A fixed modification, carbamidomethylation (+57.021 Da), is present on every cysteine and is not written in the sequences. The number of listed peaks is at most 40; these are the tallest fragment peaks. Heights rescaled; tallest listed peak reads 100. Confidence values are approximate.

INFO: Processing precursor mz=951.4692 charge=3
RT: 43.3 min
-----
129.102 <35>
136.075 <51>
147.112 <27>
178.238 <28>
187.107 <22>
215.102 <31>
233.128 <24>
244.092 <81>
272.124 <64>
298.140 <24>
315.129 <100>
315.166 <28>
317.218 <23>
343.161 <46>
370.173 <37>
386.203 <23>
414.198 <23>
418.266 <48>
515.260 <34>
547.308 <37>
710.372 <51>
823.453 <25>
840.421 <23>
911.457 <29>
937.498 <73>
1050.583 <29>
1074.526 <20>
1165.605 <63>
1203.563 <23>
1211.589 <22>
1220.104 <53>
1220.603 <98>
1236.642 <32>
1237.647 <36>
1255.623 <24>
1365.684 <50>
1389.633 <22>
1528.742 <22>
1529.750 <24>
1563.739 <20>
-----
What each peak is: 129.10 is y1-H2O, 136.08 is Imm-Y, 147.11 is y1, 187.11 is a2, 215.10 is b2, 244.09 is int DGA, 272.12 is b3, 315.13 is int DGAA, 315.17 is a4, 317.22 is y3, 343.16 is b4, 370.17 is int PTGN, 386.20 is a5, 414.20 is b5, 418.27 is y4, 547.31 is y5, 710.37 is y6, 823.45 is y7, 937.50 is y8, 1050.58 is y9, 1165.61 is y10, 1211.59 is y22-NH3++, 1220.10 is y22++, 1220.60 is y22++ isotope, 1236.64 is y11, 1237.65 is y11 isotope, 1255.62 is y23++, 1365.68 is y12, 1528.74 is y13, 1529.75 is y13 isotope
Putative IDs:
1) VDGAAPTGNIKNDAYEADINLYETGLK | 99%
Formula: C124H194N32O45 | Calculated mass: 2851.3876 Da | Mass error: -0.6 ppm | Intensity explained: 84% | Bonds covered: 16 of 26 | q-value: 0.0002

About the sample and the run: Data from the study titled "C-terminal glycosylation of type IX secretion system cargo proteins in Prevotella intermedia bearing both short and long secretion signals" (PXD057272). The specimen is from Prevotella intermedia ATCC 25611 = DSM 20706. Experimental condition: strain: ATCC 25611; medium: brain-heart infusion and tryptic soy broth with hemin, vitamin K and cysteine; time: 24 h growth. Protein digestion was performed with trypsin. How were the spectra acquired? On Orbitrap Fusion Lumos, using HCD.